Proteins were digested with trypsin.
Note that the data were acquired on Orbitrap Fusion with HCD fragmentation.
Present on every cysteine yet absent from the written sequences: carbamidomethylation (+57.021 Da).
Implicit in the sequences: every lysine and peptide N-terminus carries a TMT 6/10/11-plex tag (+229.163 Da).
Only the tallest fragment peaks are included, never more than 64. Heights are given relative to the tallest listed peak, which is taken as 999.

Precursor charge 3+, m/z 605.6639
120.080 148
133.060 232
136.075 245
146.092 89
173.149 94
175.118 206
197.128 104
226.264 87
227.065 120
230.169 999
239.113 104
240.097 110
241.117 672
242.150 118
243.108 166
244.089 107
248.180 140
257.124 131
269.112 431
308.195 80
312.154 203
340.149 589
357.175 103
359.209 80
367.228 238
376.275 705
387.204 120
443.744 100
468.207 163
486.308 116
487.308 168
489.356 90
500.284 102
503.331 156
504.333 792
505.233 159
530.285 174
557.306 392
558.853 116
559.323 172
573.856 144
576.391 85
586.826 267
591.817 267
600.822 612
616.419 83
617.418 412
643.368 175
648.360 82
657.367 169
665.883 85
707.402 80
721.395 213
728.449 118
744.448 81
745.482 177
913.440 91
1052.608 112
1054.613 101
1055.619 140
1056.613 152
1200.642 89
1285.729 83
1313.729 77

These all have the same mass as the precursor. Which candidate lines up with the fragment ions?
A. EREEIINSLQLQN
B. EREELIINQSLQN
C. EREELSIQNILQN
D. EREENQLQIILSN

Candidate A.

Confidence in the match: confident
Peak identities:
133.060 y1
230.169 whole tag
243.108 y2-H2O
244.089 y2-NH3
357.175 y3-NH3
359.209 b1
387.204 b4++
443.744 b5++
500.284 b6++
557.306 b7++
591.817 b8-H2O++
600.822 b8++
648.360 b9-H2O++
657.367 b9++
721.395 b10++
1200.642 b8
1285.729 a9
1313.729 b9